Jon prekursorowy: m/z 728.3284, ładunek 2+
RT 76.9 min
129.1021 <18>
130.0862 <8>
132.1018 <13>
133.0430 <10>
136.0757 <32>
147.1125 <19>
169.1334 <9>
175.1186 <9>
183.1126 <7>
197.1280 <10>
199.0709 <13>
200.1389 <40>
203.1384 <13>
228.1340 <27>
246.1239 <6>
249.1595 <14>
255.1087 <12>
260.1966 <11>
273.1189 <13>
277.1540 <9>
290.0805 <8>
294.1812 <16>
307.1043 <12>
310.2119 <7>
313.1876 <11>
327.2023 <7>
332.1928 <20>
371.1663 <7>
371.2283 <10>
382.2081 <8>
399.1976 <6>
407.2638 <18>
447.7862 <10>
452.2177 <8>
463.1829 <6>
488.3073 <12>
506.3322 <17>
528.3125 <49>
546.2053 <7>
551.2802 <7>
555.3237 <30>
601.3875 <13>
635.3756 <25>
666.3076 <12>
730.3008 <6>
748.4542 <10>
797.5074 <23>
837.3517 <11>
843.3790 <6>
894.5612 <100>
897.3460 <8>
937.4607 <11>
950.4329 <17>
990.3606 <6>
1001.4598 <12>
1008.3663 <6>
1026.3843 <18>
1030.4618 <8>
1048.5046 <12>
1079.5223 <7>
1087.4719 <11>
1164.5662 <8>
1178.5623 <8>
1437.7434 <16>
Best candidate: YSTEVDSDEVQAL, probability 0.85; else something else, probability 0.15
Mods: none
Chemical formula: C61H94N14O27
Theoretical neutral mass: 1454.6413 Da
Mass error: +0.7 ppm
Share of listed intensity explained: 13%
Bond coverage: 4 of 12
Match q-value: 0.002
Source protein: Glutamate dehydrogenase (g.30546, A0A1B6F7Z4)
Location: 137-149
Neutral mass: 1454.642 Da
Cleavage: one end was not made by the enzyme
Annotated peaks:
| m/z | ion |
|---|---|
| 132.1018 | y_1 |
| 203.1384 | y_2 |
| 897.3460 | b_8 |
| 1026.3843 | b_9 |
| 313.1876 | y_3-H2O |
| 1087.4719 | y_10-NH3 |
| 463.1829 | b_4-H2O |
| 1008.3663 | b_9-H2O |
| 136.0757 | Y immonium |

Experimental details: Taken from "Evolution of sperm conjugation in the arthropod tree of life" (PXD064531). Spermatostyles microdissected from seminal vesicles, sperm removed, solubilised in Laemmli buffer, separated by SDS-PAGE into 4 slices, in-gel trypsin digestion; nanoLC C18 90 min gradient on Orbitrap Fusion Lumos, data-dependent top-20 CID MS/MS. The sample: organism: Cuerna striata; material: spermatostyles (pooled from several males); extract: SDS-PAGE gel slice, in-gel tryptic digest; fraction: gel slice 4. Digestion: trypsin. For these measurements the instrument was Orbitrap Fusion Lumos.